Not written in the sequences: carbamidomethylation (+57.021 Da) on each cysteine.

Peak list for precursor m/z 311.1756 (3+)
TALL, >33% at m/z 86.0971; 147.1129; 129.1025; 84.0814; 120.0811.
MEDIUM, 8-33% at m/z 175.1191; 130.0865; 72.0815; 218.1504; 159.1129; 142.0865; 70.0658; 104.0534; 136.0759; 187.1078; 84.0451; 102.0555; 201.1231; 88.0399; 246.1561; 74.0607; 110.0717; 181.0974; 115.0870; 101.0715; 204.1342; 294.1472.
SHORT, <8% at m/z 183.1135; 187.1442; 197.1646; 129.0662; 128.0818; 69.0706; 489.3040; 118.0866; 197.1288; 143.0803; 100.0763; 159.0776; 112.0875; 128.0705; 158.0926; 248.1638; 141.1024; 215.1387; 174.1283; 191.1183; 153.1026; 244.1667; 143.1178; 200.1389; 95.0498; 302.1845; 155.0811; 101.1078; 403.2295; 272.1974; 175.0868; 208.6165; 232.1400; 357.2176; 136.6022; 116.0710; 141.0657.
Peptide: no reliable match

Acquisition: Species listed for the study: Caenorhabditis elegans and Homo sapiens. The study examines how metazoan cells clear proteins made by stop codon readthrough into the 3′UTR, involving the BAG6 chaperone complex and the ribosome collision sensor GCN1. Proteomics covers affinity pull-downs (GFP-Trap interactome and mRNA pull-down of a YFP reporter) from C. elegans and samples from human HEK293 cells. Digested with trypsin. Acquisition details: instrument Q Exactive HF, fragmentation HCD.